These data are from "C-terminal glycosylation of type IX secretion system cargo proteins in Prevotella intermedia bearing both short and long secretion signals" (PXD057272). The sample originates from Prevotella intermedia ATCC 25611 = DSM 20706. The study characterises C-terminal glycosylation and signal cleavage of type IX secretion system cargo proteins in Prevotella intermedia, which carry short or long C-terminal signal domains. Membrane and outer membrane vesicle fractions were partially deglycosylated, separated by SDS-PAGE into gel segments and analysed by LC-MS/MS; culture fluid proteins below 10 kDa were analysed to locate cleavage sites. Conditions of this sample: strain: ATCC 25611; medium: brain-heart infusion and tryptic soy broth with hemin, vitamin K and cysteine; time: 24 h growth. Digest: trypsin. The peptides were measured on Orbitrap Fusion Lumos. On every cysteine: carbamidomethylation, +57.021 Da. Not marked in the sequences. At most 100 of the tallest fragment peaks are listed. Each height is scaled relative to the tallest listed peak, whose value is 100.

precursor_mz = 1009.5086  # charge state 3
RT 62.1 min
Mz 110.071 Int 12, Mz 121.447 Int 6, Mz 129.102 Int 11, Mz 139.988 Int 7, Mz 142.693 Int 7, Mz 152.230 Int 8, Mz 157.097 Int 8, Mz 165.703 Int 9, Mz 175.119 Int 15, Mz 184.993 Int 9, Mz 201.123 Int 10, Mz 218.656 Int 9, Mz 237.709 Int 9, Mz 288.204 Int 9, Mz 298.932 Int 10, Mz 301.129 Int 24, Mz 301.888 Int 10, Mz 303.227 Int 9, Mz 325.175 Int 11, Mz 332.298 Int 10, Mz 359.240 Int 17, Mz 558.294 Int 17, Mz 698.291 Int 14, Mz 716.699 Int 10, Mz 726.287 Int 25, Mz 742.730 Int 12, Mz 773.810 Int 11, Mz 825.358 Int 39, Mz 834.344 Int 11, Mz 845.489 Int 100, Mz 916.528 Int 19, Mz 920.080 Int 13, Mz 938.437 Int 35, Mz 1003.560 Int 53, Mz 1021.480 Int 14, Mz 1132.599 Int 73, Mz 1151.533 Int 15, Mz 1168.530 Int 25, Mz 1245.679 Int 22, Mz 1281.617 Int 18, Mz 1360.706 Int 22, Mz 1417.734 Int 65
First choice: YHYDFVITEIGGTIGDIESAPFLEAIR (confidence 0.99)
PTMs: none
Formula: C140H208N32O43
Error: -1.1 ppm
Share of listed intensity explained: 74%
Source protein: CTP synthase (pyrG, A0A2A6EDT4)
Location: 135-161
Organism: Prevotella intermedia
Measured neutral mass: 3025.504 Da
Stretches of unproven order: Y1-H2, Y3-F5, T8-E9, G11-I14, P21-E24
Peak annotations:
- 175.119: y1 +R
- 288.204: y2 +I
- 359.240: y3 +A
- 845.489: y7
- 916.528: y8 +A
- 1003.560: y9 +S
- 1132.599: y10 +E
- 1245.679: y11 +I
- 1360.706: y12 +D
- 1417.734: y13 +G
- 301.129: b2 +YH
- 726.287: b5 +YDF
- 825.358: b6 +V
- 938.437: b7 +I
- 1168.530: b9 +TE
- 1281.617: b10 +I
- 558.294: y10-NH3 2+
- 1021.480: b8-H2O
- 698.291: a5
- 110.071: H immonium